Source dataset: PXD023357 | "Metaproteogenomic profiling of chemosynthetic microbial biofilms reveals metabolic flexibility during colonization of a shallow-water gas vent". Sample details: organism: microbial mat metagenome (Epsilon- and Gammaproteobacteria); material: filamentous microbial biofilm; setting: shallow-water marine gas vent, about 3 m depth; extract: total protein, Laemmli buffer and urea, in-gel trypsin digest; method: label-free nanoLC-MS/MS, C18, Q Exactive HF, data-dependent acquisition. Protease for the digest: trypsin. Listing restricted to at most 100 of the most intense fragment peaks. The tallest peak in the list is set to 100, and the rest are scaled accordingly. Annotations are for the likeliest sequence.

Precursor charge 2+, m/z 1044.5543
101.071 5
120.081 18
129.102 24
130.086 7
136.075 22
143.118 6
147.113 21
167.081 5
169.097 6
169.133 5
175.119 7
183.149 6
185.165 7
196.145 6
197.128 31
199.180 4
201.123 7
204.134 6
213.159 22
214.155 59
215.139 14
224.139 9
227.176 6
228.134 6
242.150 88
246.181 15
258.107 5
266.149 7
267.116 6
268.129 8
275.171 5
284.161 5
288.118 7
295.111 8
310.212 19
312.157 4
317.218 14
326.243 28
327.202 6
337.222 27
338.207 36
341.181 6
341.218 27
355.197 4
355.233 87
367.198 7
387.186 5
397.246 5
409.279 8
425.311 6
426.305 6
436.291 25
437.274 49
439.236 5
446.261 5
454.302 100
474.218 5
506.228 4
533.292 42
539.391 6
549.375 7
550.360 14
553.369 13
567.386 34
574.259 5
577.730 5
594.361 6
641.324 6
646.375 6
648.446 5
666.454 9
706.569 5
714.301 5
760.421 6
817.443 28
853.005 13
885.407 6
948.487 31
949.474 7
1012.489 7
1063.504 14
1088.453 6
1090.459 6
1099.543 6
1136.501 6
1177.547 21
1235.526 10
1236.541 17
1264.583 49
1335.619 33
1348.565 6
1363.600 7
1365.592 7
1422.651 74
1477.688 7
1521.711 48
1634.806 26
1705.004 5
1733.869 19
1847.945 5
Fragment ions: y1 +K (147.113); y2 +V (246.181); y3 +A (317.218); y4 +E (446.261); y5 +S (533.292); y6 +I (646.375); y7 +N (760.421); y8 +G (817.443); y9 +M (948.487); y10 +D (1063.504); y11 +N (1177.547); y12 +S (1264.583); y13 +A (1335.619); y14 +S (1422.651); y15 +V (1521.711); y16 +I (1634.806); y17 +V (1733.869); b2 +QI (242.150); b3 +I (355.233); b4 +V (454.302); b5 +I (567.386); b6 +V (666.454); y1-H2O (129.102); y1-NH3 (130.086); b2-H2O (224.139); b3-H2O (337.222); b3-NH3 (338.207); b4-H2O (436.291); b4-NH3 (437.274); b5-H2O (549.375); b5-NH3 (550.360); b6-H2O (648.446); a1 (101.071); a2 (214.155); a4 (426.305); a5 (539.391); internal IV-CO (185.165); internal II-CO (199.180); internal IS (201.123); internal IV (213.159); internal II (227.176); internal NI (228.134); internal SEA (288.118); internal IIV (326.243); internal SEAV (387.186); internal IVIV (425.311)
Top hit: QIIVIVSASNDMGNISEAVK (confidence 99%)
Mods: none | Mass error: +0.4 ppm | Bond coverage: 18 of 19